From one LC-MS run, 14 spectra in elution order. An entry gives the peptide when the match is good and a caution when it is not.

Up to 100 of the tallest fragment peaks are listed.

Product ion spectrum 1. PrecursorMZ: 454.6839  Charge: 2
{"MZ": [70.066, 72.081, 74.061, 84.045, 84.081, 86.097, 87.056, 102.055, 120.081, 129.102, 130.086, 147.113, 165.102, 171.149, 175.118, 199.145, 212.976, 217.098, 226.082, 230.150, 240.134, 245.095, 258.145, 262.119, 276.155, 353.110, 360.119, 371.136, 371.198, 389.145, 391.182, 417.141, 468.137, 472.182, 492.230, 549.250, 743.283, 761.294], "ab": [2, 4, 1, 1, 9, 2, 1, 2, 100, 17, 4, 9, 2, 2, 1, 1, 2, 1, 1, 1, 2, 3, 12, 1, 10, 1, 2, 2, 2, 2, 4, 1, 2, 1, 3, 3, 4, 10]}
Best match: FN(-17.03)DGTDEK, probability 65%
Labelled peaks: 74.061 = imm. T, 84.045 = imm. E-H2O, 84.081 = imm. K-NH3, 102.055 = imm. E, 120.081 = imm. F, 129.102 = y1-H2O, 130.086 = y1-NH3, 147.113 = y1, 217.098 = a2, 245.095 = b2, 258.145 = y2-H2O, 276.155 = y2, 360.119 = b3, 389.145 = a4, 391.182 = y3, 417.141 = b4, 492.230 = y4, 549.250 = y5, 743.283 = y7-H2O, 761.294 = y7

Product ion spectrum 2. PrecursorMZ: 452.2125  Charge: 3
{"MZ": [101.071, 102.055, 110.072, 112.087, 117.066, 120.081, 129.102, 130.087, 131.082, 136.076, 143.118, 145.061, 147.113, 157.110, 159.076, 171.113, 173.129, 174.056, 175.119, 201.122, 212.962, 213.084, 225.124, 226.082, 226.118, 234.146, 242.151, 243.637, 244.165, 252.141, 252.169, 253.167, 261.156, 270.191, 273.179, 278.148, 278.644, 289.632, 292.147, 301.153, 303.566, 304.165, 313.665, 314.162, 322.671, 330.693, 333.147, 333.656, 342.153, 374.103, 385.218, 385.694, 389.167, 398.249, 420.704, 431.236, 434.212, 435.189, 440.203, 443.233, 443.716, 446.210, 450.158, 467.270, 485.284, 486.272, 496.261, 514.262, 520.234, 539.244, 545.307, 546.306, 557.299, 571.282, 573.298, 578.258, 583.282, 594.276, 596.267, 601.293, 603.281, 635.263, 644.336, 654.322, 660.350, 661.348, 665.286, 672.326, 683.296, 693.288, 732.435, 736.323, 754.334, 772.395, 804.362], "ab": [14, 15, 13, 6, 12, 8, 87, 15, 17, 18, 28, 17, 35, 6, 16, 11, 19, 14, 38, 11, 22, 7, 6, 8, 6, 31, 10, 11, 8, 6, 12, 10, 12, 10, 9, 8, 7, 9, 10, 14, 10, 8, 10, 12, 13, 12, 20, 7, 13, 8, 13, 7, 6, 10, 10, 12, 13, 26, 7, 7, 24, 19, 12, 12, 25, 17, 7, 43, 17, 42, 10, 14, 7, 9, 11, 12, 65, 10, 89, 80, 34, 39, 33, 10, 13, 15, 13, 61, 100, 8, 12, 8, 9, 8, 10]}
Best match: IRDESASGSW(+31.99)SK, probability 90%
Calculated mass: 1353.6161 Da | Share of listed intensity explained: 56% | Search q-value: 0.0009 | Residues whose order the peaks leave open: I1-R2, S9-W10
Labelled peaks: 102.055 = imm. E, 112.087 = imm. R-NH3, 117.066 = internal-SG-CO, 129.102 = y1-H2O, 130.087 = y1-NH3, 131.082 = internal-SA-CO, 145.061 = internal-SG, 147.113 = y1, 159.076 = internal-SA, 234.146 = y2, 253.167 = b2-NH3, 270.191 = b2, 289.632 = y5-H2O(2+), 292.147 = b5-H2O(2+), 301.153 = b5(2+), 333.147 = y6-H2O(2+), 342.153 = y6(2+), 385.218 = b3, 435.189 = y3-NH3, 446.210 = p-H2O(3+), 450.158 = internal-SGSW(+31.99), 514.262 = b4, 539.244 = y4, 573.298 = a5, 578.258 = y5-H2O, 583.282 = b5-H2O, 596.267 = y5, 601.293 = b5, 644.336 = a6, 654.322 = b6-H2O, 665.286 = y6-H2O, 672.326 = b6, 683.296 = y6, 736.323 = y7-H2O, 754.334 = y7

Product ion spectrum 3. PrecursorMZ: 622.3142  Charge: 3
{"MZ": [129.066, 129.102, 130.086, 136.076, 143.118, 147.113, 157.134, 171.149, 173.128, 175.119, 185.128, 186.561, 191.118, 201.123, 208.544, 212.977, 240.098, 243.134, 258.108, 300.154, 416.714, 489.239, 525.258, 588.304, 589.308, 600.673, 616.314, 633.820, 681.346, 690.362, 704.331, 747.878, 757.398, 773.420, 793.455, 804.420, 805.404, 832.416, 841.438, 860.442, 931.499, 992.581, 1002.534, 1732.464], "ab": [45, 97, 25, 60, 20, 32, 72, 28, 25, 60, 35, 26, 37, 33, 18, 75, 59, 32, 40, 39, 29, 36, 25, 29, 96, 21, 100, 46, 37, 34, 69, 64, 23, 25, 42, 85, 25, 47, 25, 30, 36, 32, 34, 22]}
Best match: EQIDIIEGIKDSQAQR with a sodium ion in place of a proton (+21.982 Da) (unlocalised), probability 90%
Labelled peaks: 175.119 = y1, 240.098 = b2-H2O, 258.108 = b2, 416.714 = y7(2+), 589.308 = y5, 616.314 = p-H2O(3+), 633.820 = y11(2+), 690.362 = y12(2+), 704.331 = y6, 747.878 = y13(2+), 804.420 = y14(2+), 832.416 = y7, 1002.534 = y9

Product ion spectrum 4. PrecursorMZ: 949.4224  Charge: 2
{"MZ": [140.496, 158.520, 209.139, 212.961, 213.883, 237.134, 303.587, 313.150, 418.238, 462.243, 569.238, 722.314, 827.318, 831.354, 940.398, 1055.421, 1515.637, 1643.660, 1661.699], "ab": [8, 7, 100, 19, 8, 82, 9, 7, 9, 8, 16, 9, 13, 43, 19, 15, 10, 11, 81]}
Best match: HVPGASFFDIEEC(+47.98)RDK, probability 40%
Labelled peaks: 209.139 = a2, 237.134 = b2, 313.150 = internal-PGAS, 418.238 = y3, 462.243 = b5, 569.238 = y4, 827.318 = y6, 831.354 = y14(2+), 940.398 = y7, 1055.421 = y8, 1661.699 = y14

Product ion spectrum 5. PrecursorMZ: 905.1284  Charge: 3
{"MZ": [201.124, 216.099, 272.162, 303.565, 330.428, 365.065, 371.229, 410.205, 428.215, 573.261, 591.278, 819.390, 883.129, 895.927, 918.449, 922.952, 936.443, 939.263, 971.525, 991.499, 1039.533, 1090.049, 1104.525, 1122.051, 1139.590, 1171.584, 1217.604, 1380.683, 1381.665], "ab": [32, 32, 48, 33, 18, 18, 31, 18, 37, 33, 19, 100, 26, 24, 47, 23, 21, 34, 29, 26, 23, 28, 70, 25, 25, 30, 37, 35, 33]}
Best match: SLAVVLM(+15.99)HSYTWAQHEQQVGALAR as its M+2 isotope, probability 80%; or SLAVVLM(+15.99)HSYTWAQ(+0.98)HEQQVGALAR as its M+1 isotope, probability 5%
Labelled peaks (first sequence): 201.124 = b2, 272.162 = b3, 371.229 = b4, 883.129 = p-CH4SO(3+), 922.952 = y16(2+), 971.525 = y9, 991.499 = y17(2+), 1104.525 = b19-NH3(2+)

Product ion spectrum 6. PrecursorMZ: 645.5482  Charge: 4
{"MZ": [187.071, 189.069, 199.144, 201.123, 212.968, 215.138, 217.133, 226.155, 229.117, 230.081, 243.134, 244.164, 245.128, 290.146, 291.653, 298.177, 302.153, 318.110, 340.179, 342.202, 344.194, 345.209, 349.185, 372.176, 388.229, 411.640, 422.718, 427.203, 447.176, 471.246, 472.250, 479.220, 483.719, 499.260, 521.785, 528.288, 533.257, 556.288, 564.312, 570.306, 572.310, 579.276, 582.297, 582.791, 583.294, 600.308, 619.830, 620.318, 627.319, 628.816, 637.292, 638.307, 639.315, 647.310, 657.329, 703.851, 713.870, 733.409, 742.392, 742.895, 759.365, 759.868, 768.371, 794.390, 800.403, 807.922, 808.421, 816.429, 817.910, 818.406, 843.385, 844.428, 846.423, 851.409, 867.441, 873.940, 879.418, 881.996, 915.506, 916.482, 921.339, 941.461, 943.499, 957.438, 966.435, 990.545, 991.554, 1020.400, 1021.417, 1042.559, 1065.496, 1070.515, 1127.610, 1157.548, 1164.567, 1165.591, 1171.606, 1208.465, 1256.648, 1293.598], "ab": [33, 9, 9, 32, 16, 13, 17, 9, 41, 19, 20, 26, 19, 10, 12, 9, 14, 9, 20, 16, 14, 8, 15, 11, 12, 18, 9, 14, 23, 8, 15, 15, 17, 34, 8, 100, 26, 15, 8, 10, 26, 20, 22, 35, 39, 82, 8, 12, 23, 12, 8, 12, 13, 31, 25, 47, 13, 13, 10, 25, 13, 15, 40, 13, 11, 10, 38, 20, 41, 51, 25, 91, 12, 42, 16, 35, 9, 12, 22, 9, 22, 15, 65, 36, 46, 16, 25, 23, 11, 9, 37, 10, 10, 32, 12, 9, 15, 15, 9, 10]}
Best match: YM(+15.99)N(+0.98)GHSDVVMGLVSLNSESLHDR as its M+2 isotope, probability 85%
Calculated mass: 2576.1635 Da | Share of listed intensity explained: 14% | Residues whose order the peaks leave open: Y1-D7, S17-E18, S19-L20, D22-R23
Labelled peaks: 290.146 = y2, 411.640 = b7(2+), 427.203 = y3, 479.220 = y8(2+), 579.276 = y10(2+), 627.319 = y5, 628.816 = y11(2+), 713.870 = y13(2+), 843.385 = y7, 921.339 = b8, 957.438 = y8, 1020.400 = b9, 1070.515 = y9, 1157.548 = y10, 1208.465 = b11, 1256.648 = y11

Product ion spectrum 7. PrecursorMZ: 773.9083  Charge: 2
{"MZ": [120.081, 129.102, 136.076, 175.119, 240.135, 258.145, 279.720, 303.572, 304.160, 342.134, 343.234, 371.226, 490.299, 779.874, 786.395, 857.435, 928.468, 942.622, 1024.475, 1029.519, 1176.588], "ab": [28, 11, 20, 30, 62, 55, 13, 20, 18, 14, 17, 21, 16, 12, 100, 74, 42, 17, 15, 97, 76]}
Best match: GSLLFTAAPLE(+14.02)EER, probability 40%; or GSLLFTAAPLEE(+14.02)ER, probability 40%; or GSLLFTAAPLEEE(+14.02)R, probability 5%
Labelled peaks (first sequence): 120.081 = imm. F, 175.119 = y1, 240.135 = b3-H2O, 258.145 = b3, 304.160 = y2, 343.234 = a4, 371.226 = b4, 786.395 = y6, 857.435 = y7, 928.468 = y8, 1029.519 = y9, 1176.588 = y10

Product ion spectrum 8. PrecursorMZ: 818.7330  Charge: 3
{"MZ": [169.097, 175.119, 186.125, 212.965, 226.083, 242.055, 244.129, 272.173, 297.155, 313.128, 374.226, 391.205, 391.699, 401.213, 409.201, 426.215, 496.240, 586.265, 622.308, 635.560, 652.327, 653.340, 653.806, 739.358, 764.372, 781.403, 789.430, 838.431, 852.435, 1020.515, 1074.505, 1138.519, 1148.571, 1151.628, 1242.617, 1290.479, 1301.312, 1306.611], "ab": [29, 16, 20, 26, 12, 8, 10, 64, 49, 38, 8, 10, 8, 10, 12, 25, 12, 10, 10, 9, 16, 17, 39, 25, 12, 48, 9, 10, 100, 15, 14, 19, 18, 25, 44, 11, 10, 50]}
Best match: (+27.99)-FHILNQAPAQPASDM(+15.99)FQLEPR, probability 85%
Calculated mass: 2453.1798 Da | Share of listed intensity explained: 71% | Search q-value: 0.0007 | Residues whose order the peaks leave open: F1-H2, L4-N5, P8-A9, P11-A12, S13-M15, F16-L18
Labelled peaks: 169.097 = internal-AP, 175.119 = y1, 272.173 = y2, 297.155 = internal-QAP, 313.128 = b2, 391.205 = b6(2+), 401.213 = y3, 426.215 = b3, 653.340 = b5, 653.806 = y11(2+), 764.372 = b6-NH3, 781.403 = b6, 789.430 = y6, 852.435 = b7, 1020.515 = b9, 1138.519 = y9, 1148.571 = b10, 1242.617 = y11-CH4SO, 1306.611 = y11

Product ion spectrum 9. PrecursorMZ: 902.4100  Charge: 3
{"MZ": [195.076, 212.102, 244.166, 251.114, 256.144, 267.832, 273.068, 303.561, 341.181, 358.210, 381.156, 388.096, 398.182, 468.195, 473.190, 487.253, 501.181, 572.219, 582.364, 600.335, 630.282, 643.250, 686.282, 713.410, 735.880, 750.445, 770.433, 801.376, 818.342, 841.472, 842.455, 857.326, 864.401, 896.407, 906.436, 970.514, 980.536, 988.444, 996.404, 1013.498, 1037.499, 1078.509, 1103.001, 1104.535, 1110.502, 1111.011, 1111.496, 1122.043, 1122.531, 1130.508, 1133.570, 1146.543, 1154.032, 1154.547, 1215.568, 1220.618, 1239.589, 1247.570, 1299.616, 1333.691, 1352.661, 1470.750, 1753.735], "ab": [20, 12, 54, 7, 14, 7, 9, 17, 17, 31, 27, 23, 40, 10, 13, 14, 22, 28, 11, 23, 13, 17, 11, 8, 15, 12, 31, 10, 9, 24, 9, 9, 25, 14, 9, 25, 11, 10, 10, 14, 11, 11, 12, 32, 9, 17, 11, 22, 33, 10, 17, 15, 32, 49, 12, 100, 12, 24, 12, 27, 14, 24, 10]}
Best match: NPWSM(+15.99)DEN(+0.98)LMHISYEAGILENPK, probability 75%; or NPWSMDEN(+0.98)LM(+15.99)HISYEAGILENPK, probability 10%
Labelled peaks (first sequence): 195.076 = b2-NH3, 212.102 = b2, 244.166 = y2, 341.181 = y3-NH3, 358.210 = y3, 381.156 = b3-NH3, 398.182 = b3, 468.195 = b4-NH3, 473.190 = internal-DEN(+0.98)L, 487.253 = y4, 600.335 = y5, 713.410 = y6, 735.880 = y13(2+), 770.433 = y7, 841.472 = y8, 864.401 = y22(3+), 896.407 = p-H2O(3+), 906.436 = y16-H2O(2+), 970.514 = y9, 1037.499 = y18(2+), 1111.011 = y19(2+), 1122.531 = y20-CH4SO(2+), 1133.570 = y10, 1154.547 = y20(2+), 1215.568 = y21-CH4SO(2+), 1220.618 = y11, 1247.570 = y21(2+), 1333.691 = y12, 1470.750 = y13

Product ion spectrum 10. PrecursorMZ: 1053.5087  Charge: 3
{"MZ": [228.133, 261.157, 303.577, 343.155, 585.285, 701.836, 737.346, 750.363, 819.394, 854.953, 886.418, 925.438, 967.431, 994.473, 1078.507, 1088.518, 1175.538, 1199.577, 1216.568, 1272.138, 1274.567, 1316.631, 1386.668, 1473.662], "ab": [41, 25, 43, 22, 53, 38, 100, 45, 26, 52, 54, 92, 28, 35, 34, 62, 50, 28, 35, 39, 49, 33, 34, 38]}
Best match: YPGWLSPEAC(+71.04)VQAVQAAVQYPYDMGSKK as its M+1 isotope, probability 90%
Calculated mass: 3156.5049 Da | Share of listed intensity explained: 34% | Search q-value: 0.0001 | Residues whose order the peaks leave open: Y1-C10, Q12-A13, V14-A16, A17-V18, P21-K28
Labelled peaks: 925.438 = y8, 1088.518 = y9, 1175.538 = b10, 1216.568 = y10, 1274.567 = b11, 1386.668 = y12, 1473.662 = b13

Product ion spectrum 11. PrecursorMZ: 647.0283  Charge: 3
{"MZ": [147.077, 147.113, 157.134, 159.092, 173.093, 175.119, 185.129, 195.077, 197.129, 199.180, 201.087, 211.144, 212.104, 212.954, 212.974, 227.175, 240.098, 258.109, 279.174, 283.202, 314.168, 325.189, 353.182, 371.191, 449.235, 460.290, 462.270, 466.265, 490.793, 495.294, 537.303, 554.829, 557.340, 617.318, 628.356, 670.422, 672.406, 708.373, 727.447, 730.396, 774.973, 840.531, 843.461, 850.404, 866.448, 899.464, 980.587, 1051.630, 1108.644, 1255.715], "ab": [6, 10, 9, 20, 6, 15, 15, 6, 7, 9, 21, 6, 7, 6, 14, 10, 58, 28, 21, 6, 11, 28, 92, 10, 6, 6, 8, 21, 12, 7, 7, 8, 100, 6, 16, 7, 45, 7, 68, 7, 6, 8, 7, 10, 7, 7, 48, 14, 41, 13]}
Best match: EQLLAEFGAGT(-18.01)LGLPALTR, probability 90%
Calculated mass: 1938.0575 Da | Share of listed intensity explained: 78% | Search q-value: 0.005 | Residues whose order the peaks leave open: E1-Q2, L4-E6, G10-T11, A16-T18
Labelled peaks: 157.134 = internal-LA-CO, 173.093 = internal-AE-CO, 175.119 = y1, 185.129 = internal-LA, 197.129 = internal-T(-18.01)L, 199.180 = internal-LL-CO, 201.087 = internal-AE, 211.144 = internal-LP, 212.104 = internal-AGT(-18.01), 227.175 = internal-LL, 240.098 = b2-H2O, 258.109 = b2, 279.174 = y5(2+), 325.189 = internal-AGT(-18.01)L, 353.182 = b3-H2O, 371.191 = b3, 460.290 = y4, 466.265 = b4-H2O, 490.793 = y10(2+), 537.303 = b5-H2O, 554.829 = y12(2+), 557.340 = y5, 628.356 = y13(2+), 670.422 = y6, 727.447 = y7, 840.531 = y8, 980.587 = y10, 1051.630 = y11, 1108.644 = y12, 1255.715 = y13

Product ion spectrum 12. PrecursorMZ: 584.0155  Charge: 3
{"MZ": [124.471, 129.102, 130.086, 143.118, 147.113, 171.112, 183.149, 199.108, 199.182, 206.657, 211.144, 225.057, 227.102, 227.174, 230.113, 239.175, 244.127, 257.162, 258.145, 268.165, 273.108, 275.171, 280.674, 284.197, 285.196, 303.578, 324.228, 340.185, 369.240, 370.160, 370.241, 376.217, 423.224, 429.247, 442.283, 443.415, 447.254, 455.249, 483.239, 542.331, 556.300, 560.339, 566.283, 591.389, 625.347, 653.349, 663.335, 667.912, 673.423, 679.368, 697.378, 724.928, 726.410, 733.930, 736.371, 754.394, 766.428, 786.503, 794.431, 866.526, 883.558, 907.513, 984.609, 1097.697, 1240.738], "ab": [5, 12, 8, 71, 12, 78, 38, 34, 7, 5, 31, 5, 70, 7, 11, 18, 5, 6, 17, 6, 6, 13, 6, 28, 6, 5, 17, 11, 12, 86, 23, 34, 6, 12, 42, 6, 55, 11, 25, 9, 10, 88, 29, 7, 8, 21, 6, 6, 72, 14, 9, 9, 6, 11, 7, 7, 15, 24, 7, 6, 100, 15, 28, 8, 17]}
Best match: GLLPEE(+14.02)LTPLILATQK, probability 50%; or GLLPE(+14.02)ELTPLILATQK, probability 40%
Labelled peaks (first sequence): 129.102 = y1-H2O, 130.086 = y1-NH3, 143.118 = a2, 147.113 = y1, 171.112 = b2, 183.149 = internal-LP-CO, 199.108 = internal-TP, 199.182 = internal-LL-CO, 211.144 = internal-LP, 227.102 = internal-PE, 227.174 = internal-LL, 230.113 = internal-TQ, 257.162 = y2-H2O, 258.145 = y2-NH3, 273.108 = internal-EE(+14.02), 275.171 = y2, 280.674 = y5(2+), 284.197 = b3, 324.228 = internal-LLP, 340.185 = internal-LPE, 370.160 = internal-PEE(+14.02), 376.217 = y3, 429.247 = y4-H2O, 442.283 = y8(2+), 447.254 = y4, 455.249 = internal-E(+14.02)LTP, 542.331 = y5-H2O, 560.339 = y5, 653.349 = b6, 673.423 = y6, 724.928 = y13-H2O(2+), 733.930 = y13(2+), 766.428 = b7, 786.503 = y7, 866.526 = y8-NH3, 883.558 = y8, 984.609 = y9, 1097.697 = y10, 1240.738 = y11

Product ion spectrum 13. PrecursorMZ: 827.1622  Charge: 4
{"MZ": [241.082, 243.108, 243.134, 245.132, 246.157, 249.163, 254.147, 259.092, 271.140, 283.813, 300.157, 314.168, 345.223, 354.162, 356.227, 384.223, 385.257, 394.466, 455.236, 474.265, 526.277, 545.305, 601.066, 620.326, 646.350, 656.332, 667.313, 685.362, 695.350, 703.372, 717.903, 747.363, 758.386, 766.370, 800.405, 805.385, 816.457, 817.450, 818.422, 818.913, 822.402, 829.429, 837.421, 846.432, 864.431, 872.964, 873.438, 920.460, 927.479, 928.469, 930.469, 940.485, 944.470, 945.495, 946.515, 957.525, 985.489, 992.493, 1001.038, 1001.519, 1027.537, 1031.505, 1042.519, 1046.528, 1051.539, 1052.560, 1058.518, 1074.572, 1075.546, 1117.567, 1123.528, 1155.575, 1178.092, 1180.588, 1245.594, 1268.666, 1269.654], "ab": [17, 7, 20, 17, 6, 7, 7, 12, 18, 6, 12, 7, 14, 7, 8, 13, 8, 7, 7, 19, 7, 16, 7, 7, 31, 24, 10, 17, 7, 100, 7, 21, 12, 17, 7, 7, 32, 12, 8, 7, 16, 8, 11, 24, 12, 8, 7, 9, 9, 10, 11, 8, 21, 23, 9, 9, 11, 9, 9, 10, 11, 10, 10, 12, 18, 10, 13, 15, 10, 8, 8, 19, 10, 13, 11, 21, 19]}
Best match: MIPAAHFFEKVESSALELTEEELGTAEAVR as its M+1 isotope, probability 90%
Calculated mass: 3303.6333 Da | Share of listed intensity explained: 48% | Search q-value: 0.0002 | Residues whose order the peaks leave open: P3-F7, F8-E17, L18-T19, A28-R30
Labelled peaks: 241.082 = internal-EE-H2O, 243.134 = internal-LE, 245.132 = b2, 259.092 = internal-EE, 300.157 = internal-ELG, 314.168 = internal-ALE, 345.223 = y3, 474.265 = y4, 545.305 = y5, 646.350 = y6, 685.362 = y7-H2O, 703.372 = y7, 816.457 = y8, 822.402 = p-H2O(4+), 846.432 = y23(3+), 927.479 = y9-H2O, 928.469 = y9-NH3, 944.470 = b17(2+), 945.495 = y9, 992.493 = b18-NH3(2+), 1042.519 = b19-H2O(2+), 1051.539 = b19(2+), 1058.518 = y29(3+), 1155.575 = b10-NH3, 1180.588 = b21(2+)

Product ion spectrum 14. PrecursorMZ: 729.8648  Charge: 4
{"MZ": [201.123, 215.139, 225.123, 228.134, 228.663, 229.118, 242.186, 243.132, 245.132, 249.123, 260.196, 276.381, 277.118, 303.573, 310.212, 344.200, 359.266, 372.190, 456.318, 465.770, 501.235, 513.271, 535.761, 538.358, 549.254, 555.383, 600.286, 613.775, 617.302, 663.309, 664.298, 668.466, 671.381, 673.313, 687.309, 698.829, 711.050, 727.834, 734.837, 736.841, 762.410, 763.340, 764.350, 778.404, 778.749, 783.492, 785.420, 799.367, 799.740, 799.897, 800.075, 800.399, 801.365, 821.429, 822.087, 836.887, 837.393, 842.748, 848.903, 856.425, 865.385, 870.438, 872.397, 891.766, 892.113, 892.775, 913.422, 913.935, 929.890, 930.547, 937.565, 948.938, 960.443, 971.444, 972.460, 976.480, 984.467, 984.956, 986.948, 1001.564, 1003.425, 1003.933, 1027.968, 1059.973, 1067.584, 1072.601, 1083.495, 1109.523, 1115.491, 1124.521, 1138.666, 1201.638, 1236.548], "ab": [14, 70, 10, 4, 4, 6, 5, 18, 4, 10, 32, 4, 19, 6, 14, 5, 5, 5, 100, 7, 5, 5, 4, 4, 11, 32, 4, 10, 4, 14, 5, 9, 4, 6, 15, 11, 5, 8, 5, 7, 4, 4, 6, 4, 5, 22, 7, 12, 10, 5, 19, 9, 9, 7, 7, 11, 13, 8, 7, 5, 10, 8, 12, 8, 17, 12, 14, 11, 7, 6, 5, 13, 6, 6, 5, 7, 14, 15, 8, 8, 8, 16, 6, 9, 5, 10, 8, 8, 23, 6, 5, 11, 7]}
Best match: ELFESDLDRIMEHVEAAM(+15.99)DLVPVLK as its M+1 isotope, probability 99%
Calculated mass: 2914.4456 Da | Share of listed intensity explained: 58% | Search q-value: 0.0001 | Residues whose order the peaks leave open: E1-L2, S5-V14, L24-K25
Labelled peaks: 201.123 = internal-DL-CO, 215.139 = a2, 225.123 = b2-H2O, 228.663 = y4(2+), 229.118 = internal-DL, 242.186 = y2-H2O, 243.132 = b2, 245.132 = internal-IM, 249.123 = internal-FE-CO, 260.196 = y2, 277.118 = internal-FE, 310.212 = internal-LVP, 359.266 = y3, 372.190 = b3-H2O, 456.318 = y4, 465.770 = y8(2+), 501.235 = b4-H2O, 538.358 = y5-NH3, 555.383 = y5, 668.466 = y6, 783.492 = y7, 799.367 = b13-H2O(2+), 799.740 = y21(3+), 800.075 = y21(3+) 13C, 842.748 = y22(3+), 848.903 = b14-H2O(2+), 891.766 = y23(3+), 913.422 = b15-H2O(2+), 930.547 = y8, 937.565 = y9-CH4SO, 948.938 = b16-H2O(2+), 984.467 = b17-H2O(2+), 984.956 = b17-NH3(2+), 1001.564 = y9, 1072.601 = y10, 1115.491 = b19-H2O(2+), 1201.638 = y11

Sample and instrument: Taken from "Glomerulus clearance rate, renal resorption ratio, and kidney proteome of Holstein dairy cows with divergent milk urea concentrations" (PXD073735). The material is from Bos taurus. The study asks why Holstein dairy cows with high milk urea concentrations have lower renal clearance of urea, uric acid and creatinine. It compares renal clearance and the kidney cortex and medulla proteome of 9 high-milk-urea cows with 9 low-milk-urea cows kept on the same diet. Sample conditions: strain: German Holstein; material: kidney cortex and medulla; medium: total mixed ration, 15% crude protein. Proteins were proteolysed with trypsin. The spectra were recorded on Q Exactive HF.